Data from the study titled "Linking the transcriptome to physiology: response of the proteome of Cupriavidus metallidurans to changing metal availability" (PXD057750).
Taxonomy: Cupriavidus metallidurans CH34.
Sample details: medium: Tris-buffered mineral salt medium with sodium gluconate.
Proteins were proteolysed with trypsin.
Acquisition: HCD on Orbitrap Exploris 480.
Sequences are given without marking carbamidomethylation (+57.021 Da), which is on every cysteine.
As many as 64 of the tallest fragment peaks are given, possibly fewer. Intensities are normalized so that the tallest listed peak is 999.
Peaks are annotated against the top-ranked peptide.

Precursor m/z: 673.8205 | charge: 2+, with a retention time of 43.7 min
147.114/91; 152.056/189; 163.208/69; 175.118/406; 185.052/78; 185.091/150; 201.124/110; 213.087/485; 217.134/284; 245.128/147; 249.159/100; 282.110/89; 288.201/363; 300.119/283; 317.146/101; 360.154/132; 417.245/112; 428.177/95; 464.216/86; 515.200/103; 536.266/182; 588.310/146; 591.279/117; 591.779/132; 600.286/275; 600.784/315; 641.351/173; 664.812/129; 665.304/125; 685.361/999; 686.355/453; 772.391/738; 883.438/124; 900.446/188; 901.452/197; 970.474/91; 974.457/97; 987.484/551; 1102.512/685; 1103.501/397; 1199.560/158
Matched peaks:
| m/z | ion |
|---|---|
| 175.118 | y1 |
| 185.091 | int. SP |
| 213.087 | int. PD |
| 217.134 | a2 |
| 245.128 | b2 |
| 282.110 | int. PDS-18 |
| 288.201 | y2 |
| 300.119 | int. PDS |
| 360.154 | b3 |
| 417.245 | y3 |
| 428.177 | int. PDSQ |
| 588.310 | y5 |
| 591.279 | y11-18^2 |
| 591.779 | y11-18^2 isotope |
| 600.286 | y11^2 |
| 600.784 | y11^2 isotope |
| 664.812 | parent-18^2 |
| 665.304 | parent-17^2 |
| 685.361 | y6 |
| 772.391 | y7 |
| 900.446 | y8 |
| 901.452 | y8 isotope |
| 987.484 | y9 |
| 1102.512 | y10 |
| 1199.560 | y11 |
Match: FPDSQSPGNELR
Confidence: 0.99
Molecular formula: C57H87N17O21; Bond coverage: 10 of 11; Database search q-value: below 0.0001; Taxon: Cupriavidus metallidurans; Precursor neutral mass: 1345.626 Da; Order taken from the database: G8-N9